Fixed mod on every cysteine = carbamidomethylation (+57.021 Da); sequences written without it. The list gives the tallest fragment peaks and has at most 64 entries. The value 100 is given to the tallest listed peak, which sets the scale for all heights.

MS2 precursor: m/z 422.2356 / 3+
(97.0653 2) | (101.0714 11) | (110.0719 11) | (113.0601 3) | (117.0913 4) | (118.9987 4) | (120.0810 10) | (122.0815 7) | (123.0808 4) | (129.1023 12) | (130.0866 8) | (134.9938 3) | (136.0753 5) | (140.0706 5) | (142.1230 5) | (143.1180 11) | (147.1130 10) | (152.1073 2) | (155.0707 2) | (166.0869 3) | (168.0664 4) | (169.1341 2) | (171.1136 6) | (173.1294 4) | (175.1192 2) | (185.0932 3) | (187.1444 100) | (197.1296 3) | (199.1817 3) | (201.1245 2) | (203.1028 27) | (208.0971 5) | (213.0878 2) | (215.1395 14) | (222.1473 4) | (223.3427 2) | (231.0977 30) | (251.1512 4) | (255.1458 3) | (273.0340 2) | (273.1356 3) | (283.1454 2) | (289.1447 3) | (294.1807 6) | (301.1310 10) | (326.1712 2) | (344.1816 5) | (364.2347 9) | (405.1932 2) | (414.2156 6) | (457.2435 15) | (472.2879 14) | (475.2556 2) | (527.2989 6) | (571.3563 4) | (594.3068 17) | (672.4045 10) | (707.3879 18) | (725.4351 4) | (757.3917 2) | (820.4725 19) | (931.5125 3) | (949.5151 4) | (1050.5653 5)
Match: TLTEILHYFK - 0.99
Mods: none
Monoisotopic mass: 1263.6863 Da
Precursor error: -1.1 ppm
Intensity explained: 72%
Cleavages seen: 8 of 9
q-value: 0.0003
Organism: Saccharomyces cerevisiae
Measured neutral mass: 1263.685 Da
Order taken from the database: T1-L2
Assigned peaks: imm(H) (110.0719), imm(F) (120.0810), y1-H2O (129.1023), y1-NH3 (130.0866), imm(Y) (136.0753), y1 (147.1130), a2 (187.1444), b2-H2O (197.1296), internal TE-CO (203.1028), internal TE-H2O (213.0878), b2 (215.1395), internal TE (231.0977), internal LH (251.1512), internal HY-CO (273.1356), y4-NH3++ (289.1447), y2 (294.1807), internal HY (301.1310), internal LTE-H2O (326.1712), internal LTE (344.1816), internal ILH (364.2347), internal LHY (414.2156), y3 (457.2435), y7++ (475.2556), internal ILHY (527.2989), y4 (594.3068), y5 (707.3879), y6 (820.4725), y7-H2O (931.5125), y7 (949.5151), y8 (1050.5653)

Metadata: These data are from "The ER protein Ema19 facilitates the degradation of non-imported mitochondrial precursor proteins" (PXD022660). The study covers Chlamydomonas reinhardtii and Saccharomyces cerevisiae. Conditions of this sample: material: cell lysate; medium: full medium with 2% glucose; extract: GFP-Trap co-immunoprecipitation, on-bead tryptic digest. Peptides were produced with trypsin as the protease. MS/MS acquired on Q Exactive HF. Fragment peaks have been charge-reduced to 1+ wherever their charge could be determined.